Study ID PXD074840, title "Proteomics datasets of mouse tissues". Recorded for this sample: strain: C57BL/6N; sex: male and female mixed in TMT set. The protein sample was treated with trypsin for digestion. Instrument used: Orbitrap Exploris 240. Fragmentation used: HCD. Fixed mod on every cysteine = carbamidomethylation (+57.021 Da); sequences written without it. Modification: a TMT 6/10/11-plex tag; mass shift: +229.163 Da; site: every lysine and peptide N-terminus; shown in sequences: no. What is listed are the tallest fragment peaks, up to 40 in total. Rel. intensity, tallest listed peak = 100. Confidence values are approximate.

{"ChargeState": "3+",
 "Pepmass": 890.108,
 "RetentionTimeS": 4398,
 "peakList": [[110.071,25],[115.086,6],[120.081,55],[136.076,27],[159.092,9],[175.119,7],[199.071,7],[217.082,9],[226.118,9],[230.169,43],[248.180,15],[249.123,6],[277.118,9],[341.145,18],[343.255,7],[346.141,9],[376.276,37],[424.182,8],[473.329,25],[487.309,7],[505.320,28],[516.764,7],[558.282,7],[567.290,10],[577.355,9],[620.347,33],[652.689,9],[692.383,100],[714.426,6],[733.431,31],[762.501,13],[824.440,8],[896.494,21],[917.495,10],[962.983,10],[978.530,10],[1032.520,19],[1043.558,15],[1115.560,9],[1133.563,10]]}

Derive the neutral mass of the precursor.
2667.302 Da; that is (m/z − 1.00728) times 3.

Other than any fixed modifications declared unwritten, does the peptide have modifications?
Negative.

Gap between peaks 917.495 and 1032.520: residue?
The gap comes to 115.025. The residue that fits is aspartate (D), residue mass 115.027.

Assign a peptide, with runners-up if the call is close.
ISFDPQDTFESEFYLDEK - almost certain, 99%

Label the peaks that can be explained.
imm F	120.08
imm Y	136.08
internal DT-H2O	199.07
internal DT	217.08
internal PQ	226.12
tag ion	230.17
internal TF	249.12
internal FE	277.12
internal DPQ	341.15
b(1)	343.26
y(1)	376.28
y(2)-H2O	487.31
y(2)	505.32
b(3)	577.36
y(3)	620.35
b(4)	692.38
y(4)	733.43
y(5)	896.49
b(6)	917.50
b(7)	1032.52
y(6)	1043.56
b(8)-H2O	1115.56
b(8)	1133.56

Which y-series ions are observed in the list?
y1, y2, y3, y4, y5 and y6.

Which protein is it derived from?
Serine protease inhibitor A3K (Serpina3k, P07759), residues 218 to 235 (not unique: other genes encoding it, 1).